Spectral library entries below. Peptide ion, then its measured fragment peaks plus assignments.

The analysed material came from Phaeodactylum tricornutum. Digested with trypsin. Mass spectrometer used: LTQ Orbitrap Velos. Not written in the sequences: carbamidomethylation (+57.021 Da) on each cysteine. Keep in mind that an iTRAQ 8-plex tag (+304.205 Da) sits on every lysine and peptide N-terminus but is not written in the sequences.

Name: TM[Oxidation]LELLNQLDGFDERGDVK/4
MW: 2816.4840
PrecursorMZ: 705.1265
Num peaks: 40
102.06 6 imm E
132.08 6
219.19 12
221.19 6
228.13 8 int(LN)
243.11 11 int(NQ)
243.13 6 int(LE)
333.69 6
398.21 27
451.32 13 y1+
454.76 17
504.29 13 y6++
511.30 9
547.85 7
550.38 7 y2+
553.29 20 b2+
561.81 9 y7++
632.35 17
663.85 42 y9++
666.38 17 b3+
701.36 6
721.36 100 y10++
777.39 7
777.91 62 y11++
795.42 49 b4+
833.43 8 y12-NH3++
841.93 25 y12++
881.94 6
890.44 17 y13-NH3++
898.96 61 y13++
904.94 6
905.52 7
908.50 56 b5+
946.98 6 y14-NH3++
947.49 9 y14-NH3++ iso1
955.50 18 y14++
1003.53 6 y15-NH3++
1012.54 11
1021.59 25 b6+
1135.64 8
Assignment confidence: near certain, 99%

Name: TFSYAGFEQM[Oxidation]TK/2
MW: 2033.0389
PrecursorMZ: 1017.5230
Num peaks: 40
139.09 16
141.10 24
143.10 32
145.11 29
147.11 28
149.12 17
157.10 17
159.10 16
161.11 19
163.11 17
175.12 15
188.11 13
201.18 100
203.18 53
205.19 20
219.19 51
221.19 29
223.20 16
305.21 35 intact tag
362.23 28
388.25 59
404.28 16
406.26 46 b1+
451.31 60 y1+
525.33 17 a2+
552.36 28 y2+
553.32 29 b2+
622.35 27 b3-H2O+
635.40 18 y3-CH4SO+
640.36 52 b3+
703.43 18
775.43 26 a4+
785.41 15 b4-H2O+
803.42 30 b4+
874.46 44 b5+
931.48 43 b6+
932.47 16
1050.55 17 a7+
1078.55 20 b7+
1207.59 22 b8+
Assignment confidence: near certain, 99%